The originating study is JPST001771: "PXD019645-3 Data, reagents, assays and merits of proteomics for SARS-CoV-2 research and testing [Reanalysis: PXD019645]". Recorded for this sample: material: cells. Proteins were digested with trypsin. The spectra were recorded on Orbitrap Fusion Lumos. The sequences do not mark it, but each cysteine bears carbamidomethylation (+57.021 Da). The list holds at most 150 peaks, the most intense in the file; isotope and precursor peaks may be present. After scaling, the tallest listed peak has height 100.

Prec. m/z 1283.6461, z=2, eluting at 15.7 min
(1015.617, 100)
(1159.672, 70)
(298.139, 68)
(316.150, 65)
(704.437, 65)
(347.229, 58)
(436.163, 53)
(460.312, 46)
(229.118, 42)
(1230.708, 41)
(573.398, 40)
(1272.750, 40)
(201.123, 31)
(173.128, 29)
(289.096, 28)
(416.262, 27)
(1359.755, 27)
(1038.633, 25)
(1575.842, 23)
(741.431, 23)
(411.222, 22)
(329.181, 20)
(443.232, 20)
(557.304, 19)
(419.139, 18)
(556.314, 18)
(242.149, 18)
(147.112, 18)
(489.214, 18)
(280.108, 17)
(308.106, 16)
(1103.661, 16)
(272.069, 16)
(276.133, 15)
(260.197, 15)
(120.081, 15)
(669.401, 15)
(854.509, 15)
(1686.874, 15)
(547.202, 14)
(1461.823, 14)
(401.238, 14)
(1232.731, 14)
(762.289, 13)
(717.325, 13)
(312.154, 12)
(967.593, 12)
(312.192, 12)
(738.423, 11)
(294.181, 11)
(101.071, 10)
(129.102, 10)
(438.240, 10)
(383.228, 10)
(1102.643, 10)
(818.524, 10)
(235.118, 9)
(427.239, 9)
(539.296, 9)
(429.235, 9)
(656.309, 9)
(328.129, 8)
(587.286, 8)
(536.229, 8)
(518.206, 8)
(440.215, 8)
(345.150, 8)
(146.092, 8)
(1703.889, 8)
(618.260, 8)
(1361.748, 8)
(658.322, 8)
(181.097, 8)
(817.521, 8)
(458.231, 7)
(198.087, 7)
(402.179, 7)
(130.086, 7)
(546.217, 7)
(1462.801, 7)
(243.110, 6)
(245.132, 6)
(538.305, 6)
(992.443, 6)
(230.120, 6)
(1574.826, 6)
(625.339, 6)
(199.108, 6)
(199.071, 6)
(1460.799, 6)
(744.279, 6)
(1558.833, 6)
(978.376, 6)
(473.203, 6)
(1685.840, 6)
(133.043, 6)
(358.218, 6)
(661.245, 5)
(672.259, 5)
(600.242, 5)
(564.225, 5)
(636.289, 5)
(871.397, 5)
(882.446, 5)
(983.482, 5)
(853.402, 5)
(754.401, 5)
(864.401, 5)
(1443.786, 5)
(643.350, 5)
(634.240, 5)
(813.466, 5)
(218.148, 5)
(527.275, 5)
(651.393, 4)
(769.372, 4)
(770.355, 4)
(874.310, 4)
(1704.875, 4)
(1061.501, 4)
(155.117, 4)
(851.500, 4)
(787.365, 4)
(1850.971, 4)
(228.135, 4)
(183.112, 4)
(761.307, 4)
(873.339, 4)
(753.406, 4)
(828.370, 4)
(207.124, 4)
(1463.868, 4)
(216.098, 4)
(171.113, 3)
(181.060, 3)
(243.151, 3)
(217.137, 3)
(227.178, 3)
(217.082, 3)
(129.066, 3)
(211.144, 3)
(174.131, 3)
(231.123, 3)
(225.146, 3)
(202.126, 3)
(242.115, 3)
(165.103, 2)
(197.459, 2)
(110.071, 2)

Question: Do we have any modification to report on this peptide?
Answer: Negative.

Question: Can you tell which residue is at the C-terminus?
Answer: Lysine [K].

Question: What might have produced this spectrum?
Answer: VESIQCFQNTEAGSPTIMLLSLK
Confidence in the match: firm, 99%

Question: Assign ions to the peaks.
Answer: y9 at 1015.617, y11 at 1159.672, b3-H2O at 298.139, b3 at 316.150, y6 at 704.437, y3 at 347.229, internal QCF at 436.163, y4 at 460.312, b2 at 229.118, y12 at 1230.708, y5 at 573.398, a2 at 201.123, internal QC at 289.096, y13 at 1359.755, b4-H2O at 411.222, internal SIQ at 329.181, internal PTIM at 443.232, internal PTIML at 556.314, internal IQ at 242.149, y1 at 147.112, internal SIQC at 489.214, internal CF at 308.106, internal FQ at 276.133, y2 at 260.197, F immonium at 120.081, internal PTIMLL at 669.401, a4 at 401.238, b6 at 717.325, internal PTI at 312.192, internal PTI-H2O at 294.181, Q immonium at 101.071, y1-H2O at 129.102, y10 at 1102.643, b4 at 429.235, internal PT-H2O at 181.097, y7 at 817.521, internal NT-H2O at 198.087, internal IQC at 402.179, y1-NH3 at 130.086, internal QN at 243.110, internal IM at 245.132, b8 at 992.443, b2 iso1 at 230.120, internal PT at 199.108, internal ES-H2O at 199.071, y14 at 1460.799, C(cam) immonium at 133.043, internal IML at 358.218, internal QCFQ at 564.225, y14-NH3 at 1443.786, internal NT at 216.098, internal PT-CO at 171.113, internal IQ iso1 at 243.151, internal IM-CO at 217.137, internal ES at 217.082, internal AG at 129.066, a2 iso1 at 202.126, internal GSP at 242.115

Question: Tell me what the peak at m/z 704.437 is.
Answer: At m/z 704.437 the ion is y6, which denotes the last 6 residues (MLLSLK), charge 1+.

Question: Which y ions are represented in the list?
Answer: y1, y2, y3, y4, y5, y6, y7, y9, y10, y11, y12, y13 and y14.